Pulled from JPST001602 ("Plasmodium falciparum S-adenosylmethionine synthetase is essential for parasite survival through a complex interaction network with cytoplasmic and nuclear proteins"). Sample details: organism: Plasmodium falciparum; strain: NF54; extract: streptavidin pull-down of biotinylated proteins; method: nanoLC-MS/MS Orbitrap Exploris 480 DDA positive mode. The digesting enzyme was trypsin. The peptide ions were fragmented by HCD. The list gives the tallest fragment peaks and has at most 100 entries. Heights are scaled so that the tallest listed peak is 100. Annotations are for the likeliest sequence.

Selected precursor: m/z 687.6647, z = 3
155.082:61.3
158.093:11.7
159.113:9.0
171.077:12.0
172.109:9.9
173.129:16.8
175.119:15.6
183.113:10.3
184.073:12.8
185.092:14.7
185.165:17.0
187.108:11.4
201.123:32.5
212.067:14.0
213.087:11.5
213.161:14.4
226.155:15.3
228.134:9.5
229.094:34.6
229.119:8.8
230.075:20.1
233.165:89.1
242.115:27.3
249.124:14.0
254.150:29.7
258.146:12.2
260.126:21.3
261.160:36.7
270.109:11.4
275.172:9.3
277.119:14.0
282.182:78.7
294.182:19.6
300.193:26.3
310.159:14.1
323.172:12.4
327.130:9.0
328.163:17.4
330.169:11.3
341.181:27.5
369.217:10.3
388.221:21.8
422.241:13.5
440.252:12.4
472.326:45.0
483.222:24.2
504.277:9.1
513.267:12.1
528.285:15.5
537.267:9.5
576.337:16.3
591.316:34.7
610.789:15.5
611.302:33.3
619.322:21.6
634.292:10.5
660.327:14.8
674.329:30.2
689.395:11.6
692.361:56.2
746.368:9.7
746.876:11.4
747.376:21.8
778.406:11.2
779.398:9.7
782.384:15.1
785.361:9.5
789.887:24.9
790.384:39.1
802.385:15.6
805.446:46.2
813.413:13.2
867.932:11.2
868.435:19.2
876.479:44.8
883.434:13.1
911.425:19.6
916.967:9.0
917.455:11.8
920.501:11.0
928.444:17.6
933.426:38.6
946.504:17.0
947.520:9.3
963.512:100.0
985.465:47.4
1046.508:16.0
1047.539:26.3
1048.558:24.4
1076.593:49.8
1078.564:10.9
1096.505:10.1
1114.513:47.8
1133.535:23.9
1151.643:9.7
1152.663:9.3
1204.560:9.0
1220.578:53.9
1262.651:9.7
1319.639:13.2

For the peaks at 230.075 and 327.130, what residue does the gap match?
The two peaks differ by 97.055; this matches proline (P), residue mass 97.053.

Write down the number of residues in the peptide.
Peptide length = 20 residues.

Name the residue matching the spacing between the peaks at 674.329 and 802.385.
Spacing 128.056 -> glutamine (Q), residue mass 128.059.

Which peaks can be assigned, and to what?
y2 (294.182); y4 (537.267); y5 (674.329); y6 (802.385); y7 (933.426); y8 (1046.508); y9 (1133.535); y10 (1220.578); y10^2 (610.789); y11 (1319.639); y11^2 (660.327); y13^2 (746.368); y14^2 (789.887); y16^2 (867.932); y17^3 (611.302); b3 (230.075); b4 (327.130); b6 (483.222); b11 (928.444); y6-NH3 (785.361); b3-H2O (212.067); y13^2 M+1 (746.876); y14^2 M+1 (790.384); y16^2 M+1 (868.435)

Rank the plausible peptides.
GGDPGVSTAVSSIMQHENFK
Estimated confidence: firm, 99%